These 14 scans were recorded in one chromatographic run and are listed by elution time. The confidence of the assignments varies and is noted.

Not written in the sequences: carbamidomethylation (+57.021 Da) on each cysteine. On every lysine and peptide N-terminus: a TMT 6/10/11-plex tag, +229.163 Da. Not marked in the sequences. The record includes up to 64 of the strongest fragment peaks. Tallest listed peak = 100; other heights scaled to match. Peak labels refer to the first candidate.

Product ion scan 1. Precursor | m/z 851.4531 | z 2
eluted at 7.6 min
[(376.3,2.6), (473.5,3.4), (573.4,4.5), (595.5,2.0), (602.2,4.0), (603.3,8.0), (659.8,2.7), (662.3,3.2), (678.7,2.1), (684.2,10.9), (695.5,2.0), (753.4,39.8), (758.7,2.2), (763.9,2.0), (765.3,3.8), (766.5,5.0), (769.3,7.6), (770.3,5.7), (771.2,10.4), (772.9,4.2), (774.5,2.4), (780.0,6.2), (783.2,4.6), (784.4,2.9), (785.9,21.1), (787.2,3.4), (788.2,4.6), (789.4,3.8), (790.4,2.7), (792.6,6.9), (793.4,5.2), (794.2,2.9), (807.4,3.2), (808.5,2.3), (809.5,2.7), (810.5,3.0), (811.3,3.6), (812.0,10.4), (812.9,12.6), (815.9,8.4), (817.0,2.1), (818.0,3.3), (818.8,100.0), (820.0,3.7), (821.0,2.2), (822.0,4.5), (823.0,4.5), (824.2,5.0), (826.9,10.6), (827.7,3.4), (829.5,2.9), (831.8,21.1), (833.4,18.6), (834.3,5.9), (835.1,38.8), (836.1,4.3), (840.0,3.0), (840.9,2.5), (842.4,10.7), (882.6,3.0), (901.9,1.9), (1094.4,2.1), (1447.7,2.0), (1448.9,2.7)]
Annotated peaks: -
Ranking: unknown

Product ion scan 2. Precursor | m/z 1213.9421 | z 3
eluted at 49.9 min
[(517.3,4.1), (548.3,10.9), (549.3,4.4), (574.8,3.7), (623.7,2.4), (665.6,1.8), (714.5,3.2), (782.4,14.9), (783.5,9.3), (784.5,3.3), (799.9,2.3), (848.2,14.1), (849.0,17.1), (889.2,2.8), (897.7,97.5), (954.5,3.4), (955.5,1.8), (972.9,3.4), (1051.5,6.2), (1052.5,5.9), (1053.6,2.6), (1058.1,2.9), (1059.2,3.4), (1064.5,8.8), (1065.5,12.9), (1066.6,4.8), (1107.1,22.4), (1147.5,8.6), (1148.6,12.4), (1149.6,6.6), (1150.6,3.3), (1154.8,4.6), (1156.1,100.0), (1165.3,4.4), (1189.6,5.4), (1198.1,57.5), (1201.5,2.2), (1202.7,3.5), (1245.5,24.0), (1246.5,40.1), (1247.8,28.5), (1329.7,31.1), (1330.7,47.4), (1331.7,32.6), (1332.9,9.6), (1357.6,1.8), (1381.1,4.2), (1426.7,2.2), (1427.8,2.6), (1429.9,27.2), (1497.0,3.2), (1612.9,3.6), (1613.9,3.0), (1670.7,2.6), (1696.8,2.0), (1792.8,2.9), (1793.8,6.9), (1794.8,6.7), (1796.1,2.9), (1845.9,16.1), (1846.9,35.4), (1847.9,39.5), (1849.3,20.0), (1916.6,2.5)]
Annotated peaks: -
Ranking: no reliable match

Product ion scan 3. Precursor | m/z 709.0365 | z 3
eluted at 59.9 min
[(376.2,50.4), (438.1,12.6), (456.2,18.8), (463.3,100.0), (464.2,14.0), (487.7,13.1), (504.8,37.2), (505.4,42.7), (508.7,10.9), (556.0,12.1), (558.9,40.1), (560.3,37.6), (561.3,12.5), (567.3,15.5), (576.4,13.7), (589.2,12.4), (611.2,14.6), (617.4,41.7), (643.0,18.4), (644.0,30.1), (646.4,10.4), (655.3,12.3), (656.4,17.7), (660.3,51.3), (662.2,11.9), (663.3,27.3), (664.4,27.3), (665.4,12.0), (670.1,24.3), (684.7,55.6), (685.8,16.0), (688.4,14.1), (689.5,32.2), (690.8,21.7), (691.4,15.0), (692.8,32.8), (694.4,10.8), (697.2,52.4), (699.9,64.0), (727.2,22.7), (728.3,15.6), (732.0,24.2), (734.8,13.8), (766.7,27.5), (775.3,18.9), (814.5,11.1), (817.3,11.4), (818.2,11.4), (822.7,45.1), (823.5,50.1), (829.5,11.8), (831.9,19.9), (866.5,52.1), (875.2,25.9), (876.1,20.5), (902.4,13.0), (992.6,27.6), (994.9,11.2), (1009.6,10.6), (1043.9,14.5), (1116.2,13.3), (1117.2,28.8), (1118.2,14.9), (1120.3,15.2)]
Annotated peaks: 376.2 y(1), 463.3 y(2), 576.4 y(3), 663.3 y(4), 567.3 y(8)++, 660.3 y(10)++, 992.6 b(7), 1120.3 b(8), 732.0 b(11)++, 775.3 b(12)++, 831.9 b(13)++, 646.4 y(4)-NH3, 866.5 b(14)-H2O++, 464.2 y(2) isotope
Ranking: {"SPPS[Phospho]QSVQLNDSLSK": "40%", "S[Phospho]PPSQSVQLNDSLSK": "35%", "SPPSQS[Phospho]VQLNDSLSK": "15%"}

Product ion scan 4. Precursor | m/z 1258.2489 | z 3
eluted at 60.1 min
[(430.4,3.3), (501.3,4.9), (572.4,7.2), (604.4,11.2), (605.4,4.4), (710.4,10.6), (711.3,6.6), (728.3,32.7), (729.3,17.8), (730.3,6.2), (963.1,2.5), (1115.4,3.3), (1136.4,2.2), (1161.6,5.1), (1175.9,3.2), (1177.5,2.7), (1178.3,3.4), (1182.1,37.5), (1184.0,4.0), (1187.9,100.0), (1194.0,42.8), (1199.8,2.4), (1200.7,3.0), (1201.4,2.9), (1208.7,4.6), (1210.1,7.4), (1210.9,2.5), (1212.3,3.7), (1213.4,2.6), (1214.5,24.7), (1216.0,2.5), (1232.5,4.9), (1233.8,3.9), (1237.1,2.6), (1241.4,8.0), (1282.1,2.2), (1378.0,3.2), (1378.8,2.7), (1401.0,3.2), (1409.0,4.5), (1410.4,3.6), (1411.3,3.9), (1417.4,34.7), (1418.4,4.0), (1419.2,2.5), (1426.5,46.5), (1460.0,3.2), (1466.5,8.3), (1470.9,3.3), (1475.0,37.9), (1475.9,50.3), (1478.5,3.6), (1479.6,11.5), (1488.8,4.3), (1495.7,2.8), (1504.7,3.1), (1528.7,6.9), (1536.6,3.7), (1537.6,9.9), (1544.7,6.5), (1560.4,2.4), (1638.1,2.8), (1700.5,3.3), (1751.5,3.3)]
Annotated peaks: -
Ranking: unknown

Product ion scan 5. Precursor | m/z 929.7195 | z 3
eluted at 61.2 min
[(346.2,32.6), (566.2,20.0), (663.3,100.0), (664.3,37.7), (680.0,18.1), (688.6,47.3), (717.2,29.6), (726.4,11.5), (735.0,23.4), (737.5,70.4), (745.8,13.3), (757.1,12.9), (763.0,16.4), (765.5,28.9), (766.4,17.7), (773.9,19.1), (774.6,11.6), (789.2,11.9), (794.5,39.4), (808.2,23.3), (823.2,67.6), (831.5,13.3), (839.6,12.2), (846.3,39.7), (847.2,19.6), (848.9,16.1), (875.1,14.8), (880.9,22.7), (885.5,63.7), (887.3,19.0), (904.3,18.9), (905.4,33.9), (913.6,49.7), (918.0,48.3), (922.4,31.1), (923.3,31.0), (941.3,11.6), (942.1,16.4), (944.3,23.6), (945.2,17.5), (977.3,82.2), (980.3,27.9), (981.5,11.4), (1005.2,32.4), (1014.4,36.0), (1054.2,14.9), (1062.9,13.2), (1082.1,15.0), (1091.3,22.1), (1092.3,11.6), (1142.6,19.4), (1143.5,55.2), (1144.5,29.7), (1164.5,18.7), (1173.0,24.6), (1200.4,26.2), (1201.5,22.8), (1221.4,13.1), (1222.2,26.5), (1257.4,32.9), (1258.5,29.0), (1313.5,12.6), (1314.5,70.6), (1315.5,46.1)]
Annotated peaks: 1257.4 y(10), 1091.3 y(18)++, 726.4 b(4)-NH3, 717.2 b(11)-H3PO4++, 757.1 y(6) or b(11)-H2O++, 1258.5 y(10) isotope
Ranking: {"RYGHDFSIGST[Phospho]VSFS[Phospho]CDSGYR": "15%", "RYGHDFSIGS[Phospho]TVSFS[Phospho]CDSGYR": "5%", "RYGHDFSIGST[Phospho]VSFSCDS[Phospho]GYR": "5%"}

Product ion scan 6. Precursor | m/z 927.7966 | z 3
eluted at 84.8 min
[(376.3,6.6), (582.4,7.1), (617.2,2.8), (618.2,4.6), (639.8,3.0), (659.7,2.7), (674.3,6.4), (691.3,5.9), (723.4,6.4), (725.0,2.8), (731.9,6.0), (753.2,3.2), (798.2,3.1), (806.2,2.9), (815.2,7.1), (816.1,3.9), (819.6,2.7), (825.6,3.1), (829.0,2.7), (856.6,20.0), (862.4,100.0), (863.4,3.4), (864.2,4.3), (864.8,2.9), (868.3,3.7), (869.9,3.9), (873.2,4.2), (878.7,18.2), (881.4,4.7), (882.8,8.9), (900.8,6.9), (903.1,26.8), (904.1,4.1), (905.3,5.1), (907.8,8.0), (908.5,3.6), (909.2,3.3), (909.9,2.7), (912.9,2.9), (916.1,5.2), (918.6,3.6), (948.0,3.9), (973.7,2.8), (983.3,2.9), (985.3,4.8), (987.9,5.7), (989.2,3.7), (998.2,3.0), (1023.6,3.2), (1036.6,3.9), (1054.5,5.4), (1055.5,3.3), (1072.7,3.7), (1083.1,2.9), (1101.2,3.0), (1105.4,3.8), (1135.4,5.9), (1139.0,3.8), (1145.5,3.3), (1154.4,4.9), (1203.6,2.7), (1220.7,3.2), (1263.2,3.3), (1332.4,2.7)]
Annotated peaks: -
Ranking: no peptide assigned

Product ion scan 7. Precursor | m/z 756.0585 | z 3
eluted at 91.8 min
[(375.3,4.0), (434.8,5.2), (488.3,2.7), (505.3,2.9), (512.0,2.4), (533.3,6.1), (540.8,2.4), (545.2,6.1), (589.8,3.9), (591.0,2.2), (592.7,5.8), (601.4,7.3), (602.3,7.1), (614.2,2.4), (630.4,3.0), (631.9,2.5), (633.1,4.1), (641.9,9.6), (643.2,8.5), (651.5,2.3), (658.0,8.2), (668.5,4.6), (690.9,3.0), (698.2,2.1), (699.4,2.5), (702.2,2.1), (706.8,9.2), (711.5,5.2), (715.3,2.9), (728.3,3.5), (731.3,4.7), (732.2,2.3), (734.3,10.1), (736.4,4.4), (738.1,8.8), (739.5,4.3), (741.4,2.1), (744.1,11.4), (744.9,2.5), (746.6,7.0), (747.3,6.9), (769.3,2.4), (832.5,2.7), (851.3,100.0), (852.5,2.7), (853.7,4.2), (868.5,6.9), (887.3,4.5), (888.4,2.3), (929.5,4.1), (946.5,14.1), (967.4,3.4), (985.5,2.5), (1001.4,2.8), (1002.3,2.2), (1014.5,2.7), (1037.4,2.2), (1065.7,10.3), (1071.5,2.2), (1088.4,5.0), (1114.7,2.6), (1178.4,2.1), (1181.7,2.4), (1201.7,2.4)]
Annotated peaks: 375.3 y(3), 488.3 y(4), 715.3 y(6), 1001.4 y(9), 1088.4 y(10), 1201.7 y(11), 601.4 y(11)++, 1065.7 b(8), 946.5 b(16)++, 769.3 b(6)-H3PO4, 868.5 b(7)-H3PO4, 1002.3 y(9) isotope
Ranking: {"GVAENS[Phospho]VVISNGDINLSLR": "99%"}

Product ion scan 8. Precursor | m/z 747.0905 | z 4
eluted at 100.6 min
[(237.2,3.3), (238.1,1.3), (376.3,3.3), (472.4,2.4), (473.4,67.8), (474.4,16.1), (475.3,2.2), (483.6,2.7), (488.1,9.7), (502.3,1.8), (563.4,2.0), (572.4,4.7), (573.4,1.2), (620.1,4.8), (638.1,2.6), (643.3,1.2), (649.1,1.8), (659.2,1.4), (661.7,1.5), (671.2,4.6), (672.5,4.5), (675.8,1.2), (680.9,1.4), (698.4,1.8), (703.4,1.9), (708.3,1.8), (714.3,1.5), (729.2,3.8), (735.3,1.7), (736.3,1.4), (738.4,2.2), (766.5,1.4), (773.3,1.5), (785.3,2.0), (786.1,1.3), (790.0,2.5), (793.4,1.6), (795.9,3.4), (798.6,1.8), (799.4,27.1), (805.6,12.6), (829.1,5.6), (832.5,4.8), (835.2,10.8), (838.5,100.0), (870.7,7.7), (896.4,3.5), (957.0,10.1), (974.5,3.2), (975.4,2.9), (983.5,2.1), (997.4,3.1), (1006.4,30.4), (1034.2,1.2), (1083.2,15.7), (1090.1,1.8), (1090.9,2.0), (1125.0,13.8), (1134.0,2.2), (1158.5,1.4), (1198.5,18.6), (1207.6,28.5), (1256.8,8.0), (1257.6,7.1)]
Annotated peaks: -
Ranking: no peptide assigned

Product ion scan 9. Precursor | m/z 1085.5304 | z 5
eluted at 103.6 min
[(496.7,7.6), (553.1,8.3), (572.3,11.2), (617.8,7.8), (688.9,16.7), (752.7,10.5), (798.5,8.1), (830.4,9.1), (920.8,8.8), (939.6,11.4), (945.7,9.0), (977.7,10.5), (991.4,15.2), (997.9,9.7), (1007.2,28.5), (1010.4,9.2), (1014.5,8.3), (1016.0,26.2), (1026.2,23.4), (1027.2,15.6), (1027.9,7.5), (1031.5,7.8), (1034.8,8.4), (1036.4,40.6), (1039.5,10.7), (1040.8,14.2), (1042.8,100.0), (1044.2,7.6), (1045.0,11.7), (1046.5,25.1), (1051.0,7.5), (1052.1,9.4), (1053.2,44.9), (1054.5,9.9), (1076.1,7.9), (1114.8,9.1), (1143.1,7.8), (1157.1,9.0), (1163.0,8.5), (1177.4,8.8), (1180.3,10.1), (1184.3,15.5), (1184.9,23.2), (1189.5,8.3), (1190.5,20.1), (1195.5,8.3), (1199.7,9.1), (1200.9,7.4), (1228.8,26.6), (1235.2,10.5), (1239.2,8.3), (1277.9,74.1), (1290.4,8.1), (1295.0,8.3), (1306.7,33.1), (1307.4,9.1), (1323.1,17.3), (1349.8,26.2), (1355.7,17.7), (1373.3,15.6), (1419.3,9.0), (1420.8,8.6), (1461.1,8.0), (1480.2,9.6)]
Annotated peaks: -
Ranking: no reliable match

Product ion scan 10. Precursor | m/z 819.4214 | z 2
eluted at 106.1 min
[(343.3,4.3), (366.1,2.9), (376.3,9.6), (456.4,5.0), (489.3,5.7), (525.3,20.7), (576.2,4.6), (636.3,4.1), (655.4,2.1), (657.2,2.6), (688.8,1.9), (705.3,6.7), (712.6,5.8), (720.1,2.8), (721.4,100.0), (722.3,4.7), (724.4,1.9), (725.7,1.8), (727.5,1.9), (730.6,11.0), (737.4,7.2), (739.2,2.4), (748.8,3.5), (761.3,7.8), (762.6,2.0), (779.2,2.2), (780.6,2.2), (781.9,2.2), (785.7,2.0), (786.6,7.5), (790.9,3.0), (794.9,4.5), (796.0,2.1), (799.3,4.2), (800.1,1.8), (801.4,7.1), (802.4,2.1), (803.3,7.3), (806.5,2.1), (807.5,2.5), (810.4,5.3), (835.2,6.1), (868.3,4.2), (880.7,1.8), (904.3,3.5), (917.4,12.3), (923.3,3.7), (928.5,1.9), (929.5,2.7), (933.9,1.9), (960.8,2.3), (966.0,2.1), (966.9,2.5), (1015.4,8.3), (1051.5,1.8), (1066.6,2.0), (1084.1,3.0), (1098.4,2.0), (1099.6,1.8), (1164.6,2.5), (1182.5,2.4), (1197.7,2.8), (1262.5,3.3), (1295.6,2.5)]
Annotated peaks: 376.3 y(1), 489.3 y(2), 636.3 y(3), 803.3 y(4), 1015.4 y(6), 1182.5 y(7), 1295.6 y(8), 343.3 b(1), 456.4 b(2), 1262.5 b(8), 705.3 y(4)-H3PO4, 917.4 y(6)-H3PO4, 1197.7 y(8)-H3PO4, 525.3 b(3)-H3PO4, 737.4 b(5)-H3PO4, 904.3 b(6)-H3PO4, 1051.5 b(7)-H3PO4, 1164.6 b(8)-H3PO4
Ranking: {"ILS[Phospho]PDS[Phospho]FIK": "98%"}

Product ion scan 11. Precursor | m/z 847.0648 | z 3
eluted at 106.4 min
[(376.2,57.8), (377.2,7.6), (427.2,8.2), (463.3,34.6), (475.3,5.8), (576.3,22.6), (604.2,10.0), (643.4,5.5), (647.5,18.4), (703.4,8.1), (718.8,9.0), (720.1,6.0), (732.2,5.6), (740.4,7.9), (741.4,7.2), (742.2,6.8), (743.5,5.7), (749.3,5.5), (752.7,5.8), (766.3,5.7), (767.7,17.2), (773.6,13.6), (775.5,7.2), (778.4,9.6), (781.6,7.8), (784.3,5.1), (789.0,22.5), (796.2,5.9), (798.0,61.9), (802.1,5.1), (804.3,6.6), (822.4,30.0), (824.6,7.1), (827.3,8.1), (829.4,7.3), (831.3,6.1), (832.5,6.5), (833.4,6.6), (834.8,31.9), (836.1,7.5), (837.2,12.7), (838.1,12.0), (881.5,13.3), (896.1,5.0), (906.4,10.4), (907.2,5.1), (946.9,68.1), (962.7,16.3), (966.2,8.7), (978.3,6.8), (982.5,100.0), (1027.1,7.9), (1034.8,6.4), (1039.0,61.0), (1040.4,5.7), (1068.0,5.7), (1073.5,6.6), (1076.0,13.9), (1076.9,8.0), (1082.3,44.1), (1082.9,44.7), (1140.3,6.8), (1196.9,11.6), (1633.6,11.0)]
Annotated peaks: 376.2 y(1), 463.3 y(2), 576.3 y(3), 647.5 y(4), 778.4 y(5), 906.4 y(6), 966.2 b(6), 703.4 b(9)++, 767.7 b(10)++, 1633.6 b(11), 881.5 b(12)++, 946.9 b(13)++, 982.5 b(14)++, 1039.0 b(15)++, 1082.9 b(16)++, 718.8 b(10)-H3PO4++, 832.5 b(12)-H3PO4++, 1073.5 b(16)-H2O++, 377.2 y(1) isotope, 907.2 y(6) isotope
Ranking: {"DFDLDMT[Phospho]EEEVQMALSK": "90%"}

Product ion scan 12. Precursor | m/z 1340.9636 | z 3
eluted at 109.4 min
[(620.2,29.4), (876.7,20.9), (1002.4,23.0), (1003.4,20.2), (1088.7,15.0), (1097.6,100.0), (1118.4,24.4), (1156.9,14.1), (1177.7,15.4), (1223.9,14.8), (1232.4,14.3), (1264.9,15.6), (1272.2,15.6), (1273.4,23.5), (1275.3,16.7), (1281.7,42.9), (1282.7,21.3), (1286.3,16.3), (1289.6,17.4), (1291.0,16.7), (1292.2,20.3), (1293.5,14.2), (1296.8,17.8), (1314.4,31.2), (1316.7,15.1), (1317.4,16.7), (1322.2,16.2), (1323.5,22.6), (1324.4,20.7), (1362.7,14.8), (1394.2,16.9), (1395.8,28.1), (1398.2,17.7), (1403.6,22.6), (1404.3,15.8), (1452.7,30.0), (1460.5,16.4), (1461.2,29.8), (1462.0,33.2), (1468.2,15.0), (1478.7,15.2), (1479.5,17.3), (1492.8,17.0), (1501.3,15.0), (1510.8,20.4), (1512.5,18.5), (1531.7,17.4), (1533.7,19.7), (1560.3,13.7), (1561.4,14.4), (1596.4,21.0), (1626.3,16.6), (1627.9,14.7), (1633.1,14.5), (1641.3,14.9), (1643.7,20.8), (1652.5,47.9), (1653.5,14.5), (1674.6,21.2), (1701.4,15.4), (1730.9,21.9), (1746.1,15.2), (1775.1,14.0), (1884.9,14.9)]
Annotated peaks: -
Ranking: unidentified

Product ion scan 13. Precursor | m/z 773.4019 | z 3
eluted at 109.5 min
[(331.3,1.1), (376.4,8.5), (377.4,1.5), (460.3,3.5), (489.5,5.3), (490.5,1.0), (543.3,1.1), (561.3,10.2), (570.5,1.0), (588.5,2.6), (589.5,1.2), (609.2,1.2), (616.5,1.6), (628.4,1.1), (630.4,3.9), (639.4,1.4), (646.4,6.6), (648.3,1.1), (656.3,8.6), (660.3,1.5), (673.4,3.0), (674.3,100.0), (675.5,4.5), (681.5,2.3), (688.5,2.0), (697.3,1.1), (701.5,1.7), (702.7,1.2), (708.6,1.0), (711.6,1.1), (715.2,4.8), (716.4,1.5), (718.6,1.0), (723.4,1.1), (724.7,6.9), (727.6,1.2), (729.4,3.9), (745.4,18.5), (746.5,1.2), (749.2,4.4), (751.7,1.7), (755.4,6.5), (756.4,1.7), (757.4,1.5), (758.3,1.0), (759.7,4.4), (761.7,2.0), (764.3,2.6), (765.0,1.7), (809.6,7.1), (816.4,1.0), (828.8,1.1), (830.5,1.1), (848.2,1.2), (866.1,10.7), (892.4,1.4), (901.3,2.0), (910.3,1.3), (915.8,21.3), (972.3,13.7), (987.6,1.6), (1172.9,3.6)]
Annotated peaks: 376.4 y(1), 588.5 y(3), 688.5 b(10)++, 866.1 b(13)++, 915.8 b(14)++, 972.3 b(15)++, 377.4 y(1) isotope, 589.5 y(3) isotope
Ranking: {"EASSAS[Phospho]QFEELEIVLK": "45%", "EASS[Phospho]ASQFEELEIVLK": "20%", "EAS[Phospho]SASQFEELEIVLK": "20%"}

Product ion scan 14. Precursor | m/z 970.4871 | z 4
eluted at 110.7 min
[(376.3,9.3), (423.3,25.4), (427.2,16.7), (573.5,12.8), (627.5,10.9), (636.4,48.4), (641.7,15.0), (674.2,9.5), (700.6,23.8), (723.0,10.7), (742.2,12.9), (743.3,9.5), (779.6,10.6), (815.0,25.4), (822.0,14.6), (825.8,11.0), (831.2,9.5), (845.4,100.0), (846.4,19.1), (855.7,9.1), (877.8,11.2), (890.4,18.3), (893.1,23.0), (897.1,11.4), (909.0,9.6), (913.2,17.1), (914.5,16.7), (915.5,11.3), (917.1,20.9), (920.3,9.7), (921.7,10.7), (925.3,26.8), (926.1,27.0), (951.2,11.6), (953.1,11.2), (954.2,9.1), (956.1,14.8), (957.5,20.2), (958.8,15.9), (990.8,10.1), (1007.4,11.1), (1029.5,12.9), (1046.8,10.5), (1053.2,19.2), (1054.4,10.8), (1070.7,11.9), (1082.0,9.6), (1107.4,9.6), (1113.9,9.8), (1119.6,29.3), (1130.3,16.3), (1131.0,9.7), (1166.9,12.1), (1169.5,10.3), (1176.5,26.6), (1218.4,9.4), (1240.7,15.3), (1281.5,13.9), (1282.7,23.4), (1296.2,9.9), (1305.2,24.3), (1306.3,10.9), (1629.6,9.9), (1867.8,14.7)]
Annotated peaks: -
Ranking: no confident match

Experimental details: The sample comes from Homo sapiens. Experimental condition: strain: HEK293T; material: cells; extract: phosphopeptide enrichment (Fe-NTA); fraction: 5. Protease for the digest: trypsin. Mass spectrometer Orbitrap Fusion Lumos, fragmentation CID. Fragment m/z values are accurate only to about 0.5.